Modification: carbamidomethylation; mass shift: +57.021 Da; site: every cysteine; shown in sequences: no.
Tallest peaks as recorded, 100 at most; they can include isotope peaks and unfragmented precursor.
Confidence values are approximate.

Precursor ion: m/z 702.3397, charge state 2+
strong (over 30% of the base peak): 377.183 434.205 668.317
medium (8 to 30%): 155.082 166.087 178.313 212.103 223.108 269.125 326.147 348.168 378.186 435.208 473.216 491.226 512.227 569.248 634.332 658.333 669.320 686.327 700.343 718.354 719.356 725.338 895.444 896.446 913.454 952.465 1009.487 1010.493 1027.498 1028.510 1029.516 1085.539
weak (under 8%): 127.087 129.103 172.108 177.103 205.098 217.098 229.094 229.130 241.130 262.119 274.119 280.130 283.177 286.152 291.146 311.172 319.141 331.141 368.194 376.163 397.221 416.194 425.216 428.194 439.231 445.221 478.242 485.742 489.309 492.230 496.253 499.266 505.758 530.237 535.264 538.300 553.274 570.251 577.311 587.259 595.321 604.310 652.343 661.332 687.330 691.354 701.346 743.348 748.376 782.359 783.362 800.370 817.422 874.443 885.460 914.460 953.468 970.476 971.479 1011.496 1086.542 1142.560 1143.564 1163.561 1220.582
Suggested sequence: GGFGGPGGVGGLGGPGGF - confident, 99%
Modifications: none | Formula: C63H90N18O19 | Explained intensity: 81% | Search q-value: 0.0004 | Organism: Homo sapiens
Ions assigned: internal-GP-CO at 127.087, internal-GP at 155.082, y1+ at 166.087, y2-H2O+ at 205.098, internal-GGP at 212.103, y2+ at 223.108, b3+ at 262.119, internal-GGPG at 269.125, y3+ at 280.130, a4+ at 291.146, internal-PGGV at 311.172, b4+ at 319.141, a5+ at 348.168, internal-PGGVG at 368.194, b5+ at 376.163, y4+ at 377.183, y4+ isotope at 378.186, internal-PGGVGG at 425.216, y5+ at 434.205, y5+ isotope at 435.208, a6+ at 445.221, b6+ at 473.216, y6+ at 491.226, y6+ isotope at 492.230, b7-H2O+ at 512.227, b7+ at 530.237, b8-H2O+ at 569.248, b8-H2O+ isotope at 570.251, b8+ at 587.259, y7+ at 604.310, a9+ at 658.333, y8+ at 661.332, b9-H2O+ at 668.317, b9-H2O+ isotope at 669.320, b9+ at 686.327, b9+ isotope at 687.330, y9+ at 718.354, y9+ isotope at 719.356, b10-H2O+ at 725.338, b10+ at 743.348, b11-H2O+ at 782.359, b11-H2O+ isotope at 783.362, b11+ at 800.370, y10+ at 817.422, y11+ at 874.443, a12+ at 885.460, b12-H2O+ at 895.444, b12-H2O+ isotope at 896.446, b12+ at 913.454, b12+ isotope at 914.460, b13-H2O+ at 952.465, b13-H2O+ isotope at 953.468, b13+ at 970.476, b13+ isotope at 971.479, b14-H2O+ at 1009.487, b14-H2O+ isotope at 1010.493, b14-H2O+ 2nd isotope at 1011.496, b14+ at 1027.498, b14+ isotope at 1028.510, b14+ 2nd isotope at 1029.516, y14+ at 1085.539, y14+ isotope at 1086.542, y15+ at 1142.560, y15+ isotope at 1143.564, b16-H2O+ at 1163.561, b17-H2O+ at 1220.582

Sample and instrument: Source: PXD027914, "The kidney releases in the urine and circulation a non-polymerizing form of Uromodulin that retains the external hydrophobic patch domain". The sample was obtained from Homo sapiens. Recorded for this sample: method: Orbitrap Fusion Lumos, chymotrypsin digest, EThcD. Protease: chymotrypsin. The technique used to fragment the peptides was HCD.